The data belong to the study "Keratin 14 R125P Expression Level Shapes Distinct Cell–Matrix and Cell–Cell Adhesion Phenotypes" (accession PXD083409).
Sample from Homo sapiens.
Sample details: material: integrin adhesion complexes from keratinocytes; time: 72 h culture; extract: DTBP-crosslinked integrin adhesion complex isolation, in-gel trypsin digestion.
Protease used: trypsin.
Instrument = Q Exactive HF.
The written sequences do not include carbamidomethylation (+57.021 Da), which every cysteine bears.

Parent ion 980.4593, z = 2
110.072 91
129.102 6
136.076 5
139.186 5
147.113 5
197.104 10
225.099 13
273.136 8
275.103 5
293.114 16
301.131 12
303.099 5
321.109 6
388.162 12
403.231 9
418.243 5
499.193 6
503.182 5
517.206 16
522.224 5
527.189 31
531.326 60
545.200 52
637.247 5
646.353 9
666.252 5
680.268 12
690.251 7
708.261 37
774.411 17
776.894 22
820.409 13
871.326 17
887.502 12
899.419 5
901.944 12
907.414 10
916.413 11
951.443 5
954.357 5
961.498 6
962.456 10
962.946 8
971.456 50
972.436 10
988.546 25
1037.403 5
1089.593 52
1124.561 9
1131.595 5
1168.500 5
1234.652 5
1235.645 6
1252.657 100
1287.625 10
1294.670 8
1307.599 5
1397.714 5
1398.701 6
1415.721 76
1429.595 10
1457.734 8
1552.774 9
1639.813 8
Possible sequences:
1) (+42.01)-DYSHYYTTIQDLRDK [highly likely, 85%]
2) something unlisted [less likely, 15%]
PTMs: acetylation on the N-terminus
Chemical formula: C87H126N22O30
Precursor mass error: +1.5 ppm
Explained intensity: 86%
Bonds covered: 13 of 14
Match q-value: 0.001
Protein match: Keratin, type I cytoskeletal 19 (KRT19, P08727)
Position in protein: 126-140
Organism: Homo sapiens
Order taken from the database: R13-D14
Assignments: 147.113 [y1], 418.243 [y3], 531.326 [y4], 646.353 [y5], 774.411 [y6], 887.502 [y7], 988.546 [y8], 1089.593 [y9], 1252.657 [y10], 1415.721 [y11], 1552.774 [y12], 776.894 [y12^2+], 1639.813 [y13], 820.409 [y13^2+], 901.944 [y14^2+], 321.109 [b2], 545.200 [b4], 708.261 [b5], 871.326 [b6], 1429.595 [b11], 907.414 [b14^2+], 129.102 [y1-H2O], 1234.652 [y10-H2O], 1397.714 [y11-H2O], 1398.701 [y11-NH3], 303.099 [b2-H2O], 527.189 [b4-H2O], 690.251 [b5-H2O], 954.357 [b7-H2O], 1168.500 [b9-H2O], 293.114 [a2], 517.206 [a4], 680.268 [a5], 971.456 [parent-H2O^2+], 197.104 [int(SH-CO)], 225.099 [int(SH)], 273.136 [int(HY-CO)], 301.131 [int(HY)], 388.162 [int(YSH)], 110.072 [imm. H], 136.076 [imm. Y], 1235.645 [y10-H2O M+1]